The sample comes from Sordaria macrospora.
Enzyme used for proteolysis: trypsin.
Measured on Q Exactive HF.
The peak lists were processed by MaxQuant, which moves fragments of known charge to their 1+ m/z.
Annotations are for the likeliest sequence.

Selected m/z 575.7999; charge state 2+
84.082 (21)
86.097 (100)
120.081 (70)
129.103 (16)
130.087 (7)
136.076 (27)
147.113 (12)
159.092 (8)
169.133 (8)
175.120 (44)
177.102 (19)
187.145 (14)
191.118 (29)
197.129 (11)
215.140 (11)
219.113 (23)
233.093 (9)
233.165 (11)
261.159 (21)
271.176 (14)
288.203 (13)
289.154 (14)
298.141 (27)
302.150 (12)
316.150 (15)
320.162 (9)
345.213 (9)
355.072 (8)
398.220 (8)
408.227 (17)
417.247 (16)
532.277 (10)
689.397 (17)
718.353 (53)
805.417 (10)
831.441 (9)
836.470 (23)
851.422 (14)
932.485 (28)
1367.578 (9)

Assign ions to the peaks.
- y(1) +R, 175.120
- y(2) +L, 288.203
- y(3) +E, 417.247
- y(4) +D, 532.277
- y(5) +W, 718.353
- y(6) +L, 831.441
- y(7) +T, 932.485
- b(2) +FA, 219.113
- b(3) +T, 320.162
- y(2)-NH3, 271.176
- b(3)-H2O, 302.150
- a(2), 191.118
- internal TL-CO, 187.145
- internal TL-H2O, 197.129
- internal TL, 215.140
- imm. L/I, 86.097
- imm. F, 120.081
- imm. W, 159.092

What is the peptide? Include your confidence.
* FATLWDELR: 99%

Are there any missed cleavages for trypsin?
None.

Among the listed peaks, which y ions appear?
y1, y2, y3, y4, y5, y6 and y7.